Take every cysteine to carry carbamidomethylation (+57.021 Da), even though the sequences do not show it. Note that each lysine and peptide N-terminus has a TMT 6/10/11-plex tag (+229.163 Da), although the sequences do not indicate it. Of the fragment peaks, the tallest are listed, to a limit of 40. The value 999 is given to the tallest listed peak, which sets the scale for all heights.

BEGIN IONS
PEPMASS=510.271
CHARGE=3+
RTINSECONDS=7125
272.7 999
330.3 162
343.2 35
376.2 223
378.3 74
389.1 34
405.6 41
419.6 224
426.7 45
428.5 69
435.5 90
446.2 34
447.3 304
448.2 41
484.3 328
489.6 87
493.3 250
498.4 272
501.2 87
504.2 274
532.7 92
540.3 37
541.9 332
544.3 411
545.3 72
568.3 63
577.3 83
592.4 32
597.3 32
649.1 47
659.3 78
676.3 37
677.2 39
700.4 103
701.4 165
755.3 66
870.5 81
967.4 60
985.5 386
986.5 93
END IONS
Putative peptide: YFGGTDDPAK - almost certain
Modified residues: only the fixed ones; Cleavages seen: 7 of 9; Species: Rattus norvegicus; Neutral mass: 1527.791 Da
Marked peaks: 272.7 (y3^2+) | 330.3 (y4^2+) | 376.2 (y1) | 378.3 (b5^2+) | 426.7 (b6-H2O^2+) | 447.3 (y2) | 448.2 (y2 13C) | 484.3 (b7-H2O^2+) | 493.3 (b7^2+) | 504.2 (precursor-H2O^3+) | 532.7 (b8-H2O^2+) | 540.3 (b2) | 541.9 (b8^2+) | 544.3 (y3) | 545.3 (y3 13C) | 577.3 (b9^2+) | 597.3 (b3) | 659.3 (y4) | 755.3 (b5) | 870.5 (b6) | 967.4 (b7-H2O) | 985.5 (b7) | 986.5 (b7 13C)

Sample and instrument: The biological source of the sample is Rattus norvegicus. Proteins were proteolysed with trypsin. Setup: Orbitrap Fusion Lumos, CID. The fragment scans are low resolution (about ±0.5 m/z).